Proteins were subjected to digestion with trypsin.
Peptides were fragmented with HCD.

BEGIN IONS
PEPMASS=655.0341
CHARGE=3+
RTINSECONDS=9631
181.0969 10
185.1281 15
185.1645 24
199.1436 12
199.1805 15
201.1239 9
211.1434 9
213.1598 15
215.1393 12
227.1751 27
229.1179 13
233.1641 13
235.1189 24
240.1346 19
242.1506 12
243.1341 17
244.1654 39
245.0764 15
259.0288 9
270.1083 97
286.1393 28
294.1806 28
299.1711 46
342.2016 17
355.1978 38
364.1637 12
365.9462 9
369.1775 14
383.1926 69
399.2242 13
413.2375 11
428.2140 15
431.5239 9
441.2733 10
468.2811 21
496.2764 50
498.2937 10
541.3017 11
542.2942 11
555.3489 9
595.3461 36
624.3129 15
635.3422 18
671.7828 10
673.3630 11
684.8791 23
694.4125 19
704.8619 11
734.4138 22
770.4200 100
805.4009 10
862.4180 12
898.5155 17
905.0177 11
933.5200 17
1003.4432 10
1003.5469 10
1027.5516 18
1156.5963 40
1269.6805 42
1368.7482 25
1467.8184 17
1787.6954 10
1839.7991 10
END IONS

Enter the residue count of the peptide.
Length: 17 residues.

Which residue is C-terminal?
K (lysine).

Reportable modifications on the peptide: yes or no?
None.

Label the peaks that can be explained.
y2 = 294.1806; y5 = 673.3630; y6 = 770.4200; y7 = 898.5155; y8 = 1027.5516; y9 = 1156.5963; y10 = 1269.6805; y10^2+ = 635.3422; y11 = 1368.7482; y11^2+ = 684.8791; y12 = 1467.8184; y12^2+ = 734.4138; y15^2+ = 905.0177; y16^2+ = 933.5200; b3 = 270.1083; b4 = 383.1926; b5 = 496.2764; b6 = 595.3461; b7 = 694.4125; a4 = 355.1978; a5 = 468.2811; internal IV-CO = 185.1645; internal VV = 199.1436; internal LI-CO = 199.1805; internal DL-CO = 201.1239; internal IV = 213.1598; internal IE-CO = 215.1393; internal LI = 227.1751; internal DL = 229.1179; internal PH = 235.1189; internal IE = 243.1341; internal GDL = 286.1393; internal DLI = 342.2016; internal PHE = 364.1637; internal GDLI = 399.2242; internal DLIV = 441.2733; internal PHELF = 624.3129

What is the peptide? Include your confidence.
PGDLIVVIEEKPHELFK 99%